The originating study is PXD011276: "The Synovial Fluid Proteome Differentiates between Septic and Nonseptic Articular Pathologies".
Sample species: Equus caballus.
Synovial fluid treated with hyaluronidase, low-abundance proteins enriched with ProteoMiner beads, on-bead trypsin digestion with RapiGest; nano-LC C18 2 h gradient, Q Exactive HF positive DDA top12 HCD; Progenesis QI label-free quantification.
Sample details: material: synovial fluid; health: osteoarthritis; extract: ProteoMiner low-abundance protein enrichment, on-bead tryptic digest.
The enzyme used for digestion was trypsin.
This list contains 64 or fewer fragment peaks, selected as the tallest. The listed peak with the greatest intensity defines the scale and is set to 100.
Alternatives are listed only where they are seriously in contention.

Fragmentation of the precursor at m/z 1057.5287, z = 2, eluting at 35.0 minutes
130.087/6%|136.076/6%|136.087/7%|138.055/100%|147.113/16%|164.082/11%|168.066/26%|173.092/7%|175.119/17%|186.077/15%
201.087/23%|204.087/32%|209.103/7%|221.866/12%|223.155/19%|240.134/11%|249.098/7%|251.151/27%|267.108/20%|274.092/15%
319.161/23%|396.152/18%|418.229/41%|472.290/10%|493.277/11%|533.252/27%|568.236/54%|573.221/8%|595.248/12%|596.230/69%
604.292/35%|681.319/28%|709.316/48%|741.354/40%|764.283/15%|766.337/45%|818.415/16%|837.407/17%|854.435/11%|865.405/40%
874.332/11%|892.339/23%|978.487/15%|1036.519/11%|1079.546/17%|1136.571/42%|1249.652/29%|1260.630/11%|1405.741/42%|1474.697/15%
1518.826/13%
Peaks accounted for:
y1 +K: 147.113
y3 +GD: 319.161
y4 +V: 418.229
y5 +D: 533.252
y6 +A: 604.292
y7 +H: 741.354
y8 +L: 854.435
y10 +PQ: 1079.546
y11 +G: 1136.571
y12 +L: 1249.652
y14 +GV: 1405.741
y15 +L: 1518.826
b2 +AE: 201.087
b5 +EEH: 596.230
b6 +L: 709.316
b7 +G: 766.337
b8 +V: 865.405
b9 +L: 978.487
b12 +GPQ: 1260.630
y1-NH3: 130.087
y8-NH3: 837.407
a2: 173.092
a5: 568.236
a6: 681.319
int(HA): 209.103
int(HL-CO): 223.155
int(EH-H2O): 249.098
int(HL): 251.151
int(EH): 267.108
int(EEH): 396.152
Likeliest peptide: AEEEHLGVLGPQLHADVGDK - near certain, 99%
Elemental formula: C91H144N26O32 | Calculated monoisotopic mass: 2113.0440 Da | Mass error: -0.5 ppm | Backbone bonds with an ion: 14 of 19 | Order not fixed by the main ion series: A1-E2, E3-H5, P11-Q12, G18-D19